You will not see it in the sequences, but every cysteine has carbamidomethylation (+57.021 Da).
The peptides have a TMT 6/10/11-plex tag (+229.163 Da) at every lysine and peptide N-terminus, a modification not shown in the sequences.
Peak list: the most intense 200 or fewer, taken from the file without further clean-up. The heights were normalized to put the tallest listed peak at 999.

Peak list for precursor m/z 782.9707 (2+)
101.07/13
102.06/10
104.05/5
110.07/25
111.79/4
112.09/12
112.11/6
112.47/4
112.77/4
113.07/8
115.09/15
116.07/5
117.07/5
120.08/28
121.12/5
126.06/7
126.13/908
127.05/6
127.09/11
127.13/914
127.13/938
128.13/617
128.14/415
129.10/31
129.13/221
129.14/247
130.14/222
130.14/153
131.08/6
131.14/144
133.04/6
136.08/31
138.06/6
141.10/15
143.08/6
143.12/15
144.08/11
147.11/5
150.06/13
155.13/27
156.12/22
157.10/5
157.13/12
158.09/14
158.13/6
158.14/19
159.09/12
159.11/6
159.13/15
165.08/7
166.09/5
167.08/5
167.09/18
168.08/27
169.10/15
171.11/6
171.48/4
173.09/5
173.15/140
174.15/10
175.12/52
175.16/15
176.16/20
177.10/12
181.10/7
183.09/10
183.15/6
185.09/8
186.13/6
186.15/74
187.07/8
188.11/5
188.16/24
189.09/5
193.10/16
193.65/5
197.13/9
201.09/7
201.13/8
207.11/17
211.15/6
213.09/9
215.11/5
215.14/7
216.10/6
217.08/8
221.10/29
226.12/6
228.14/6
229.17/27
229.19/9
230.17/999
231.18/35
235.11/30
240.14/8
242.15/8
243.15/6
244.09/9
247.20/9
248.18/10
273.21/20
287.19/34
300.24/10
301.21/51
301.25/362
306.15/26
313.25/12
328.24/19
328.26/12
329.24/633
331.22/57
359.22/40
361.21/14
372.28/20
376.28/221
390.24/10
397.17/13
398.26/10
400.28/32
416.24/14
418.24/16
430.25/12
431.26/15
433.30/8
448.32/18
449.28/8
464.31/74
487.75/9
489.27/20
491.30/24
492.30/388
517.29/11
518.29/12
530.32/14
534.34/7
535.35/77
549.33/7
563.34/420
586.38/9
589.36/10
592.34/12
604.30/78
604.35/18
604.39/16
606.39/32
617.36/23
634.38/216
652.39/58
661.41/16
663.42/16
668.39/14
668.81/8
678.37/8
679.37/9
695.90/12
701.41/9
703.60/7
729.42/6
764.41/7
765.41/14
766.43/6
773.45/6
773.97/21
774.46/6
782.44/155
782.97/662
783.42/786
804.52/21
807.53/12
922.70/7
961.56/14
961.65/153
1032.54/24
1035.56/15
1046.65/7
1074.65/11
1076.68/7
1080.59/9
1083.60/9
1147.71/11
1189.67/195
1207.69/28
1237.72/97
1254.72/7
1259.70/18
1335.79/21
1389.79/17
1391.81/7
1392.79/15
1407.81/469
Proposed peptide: GMADKLDK
Match probability: 0.90
Modifications: only the fixed ones | Formula: C60[13C]12H124N13[15N]3O19S | Calculated mass: 1563.9263 Da | Error: +0.3 ppm | Bond coverage: 7 of 7 | Neutral mass: 1563.927 Da
Ion assignments: immonium M (104.05) | reporter ion (126.13) | reporter ion (127.13) | reporter ion (127.13) | reporter ion (128.13) | reporter ion (128.14) | reporter ion (129.13) | reporter ion (129.14) | reporter ion (130.14) | reporter ion (130.14) | reporter ion (131.14) | tag ion (230.17) | tag ion 13C (231.18) | b1 (287.19) | y1 (376.28) | a2 (390.24) | b2 (418.24) | b3 (489.27) | y2 (491.30) | y5-NH3^2 (530.32) | y3-H2O (586.38) | b4 (604.30) | y3 (604.39) | p-H2O^2 (773.97) | p-NH3^2 (774.46) | p^2 (782.97) | b5 (961.56) | y4 (961.65) | a6 (1046.65) | b6 (1074.65) | y5 (1076.68) | y6 (1147.71) | b7 (1189.67)

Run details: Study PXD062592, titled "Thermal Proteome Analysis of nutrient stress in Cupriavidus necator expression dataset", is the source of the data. The sample was obtained from Cupriavidus necator H16. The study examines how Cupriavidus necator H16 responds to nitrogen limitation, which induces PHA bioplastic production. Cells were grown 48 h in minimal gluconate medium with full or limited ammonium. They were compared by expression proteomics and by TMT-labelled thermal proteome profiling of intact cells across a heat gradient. Sample conditions: strain: H16; material: cells. Peptides were produced with trypsin as the protease. Spectrometer: Q Exactive. Where isotope peaks gave a fragment's charge, it was converted to its singly charged m/z.